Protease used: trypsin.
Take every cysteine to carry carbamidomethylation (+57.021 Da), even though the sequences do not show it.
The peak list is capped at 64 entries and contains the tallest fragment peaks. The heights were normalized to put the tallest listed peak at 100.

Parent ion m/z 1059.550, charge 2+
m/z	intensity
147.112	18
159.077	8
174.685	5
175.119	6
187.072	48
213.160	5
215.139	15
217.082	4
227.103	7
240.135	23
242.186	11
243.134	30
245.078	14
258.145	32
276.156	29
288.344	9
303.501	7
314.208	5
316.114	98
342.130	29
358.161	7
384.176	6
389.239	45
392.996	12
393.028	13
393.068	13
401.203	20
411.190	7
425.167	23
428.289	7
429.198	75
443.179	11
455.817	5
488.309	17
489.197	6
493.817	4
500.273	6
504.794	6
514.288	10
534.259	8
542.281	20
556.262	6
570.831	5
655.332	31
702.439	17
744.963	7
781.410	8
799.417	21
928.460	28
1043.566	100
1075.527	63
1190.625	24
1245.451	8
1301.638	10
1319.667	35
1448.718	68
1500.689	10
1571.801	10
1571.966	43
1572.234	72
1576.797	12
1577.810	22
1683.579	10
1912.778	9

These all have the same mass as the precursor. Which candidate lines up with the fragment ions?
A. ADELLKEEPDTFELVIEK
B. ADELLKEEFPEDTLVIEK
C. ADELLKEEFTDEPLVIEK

Which one? B, ADELLKEEFPEDTLVIEK.

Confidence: confident
Identified fragments: 1043.566 -> y9, 316.114 -> b3, 429.198 -> b4, 1448.718 -> y12, 1075.527 -> b9, 187.072 -> b2, 389.239 -> y3, 1319.667 -> y11, 258.145 -> y2-H2O, 655.332 -> internal PEDTLV, 243.134 -> internal EL, 342.130 -> internal PED, 276.156 -> y2, 928.460 -> b8, 1190.625 -> y10, 1577.810 -> y13 M+1, 799.417 -> b7, 401.203 -> a4, 542.281 -> b5, 147.112 -> y1, 488.309 -> y4, 702.439 -> y6, 215.139 -> internal TL, 245.078 -> internal DE, 1576.797 -> y13, 443.179 -> internal PEDT, 242.186 -> internal LK, 514.288 -> a5, 1500.689 -> b13-NH3, 1301.638 -> b11, 534.259 -> internal KEEF, 159.077 -> a2, 781.410 -> b7-H2O, 358.161 -> internal DEL, 411.190 -> b4-H2O, 227.103 -> internal PE, 489.197 -> internal FPED, 556.262 -> internal PEDTL, 500.273 -> internal LKEE, 314.208 -> internal TLV, 213.160 -> internal LV, 217.082 -> internal DT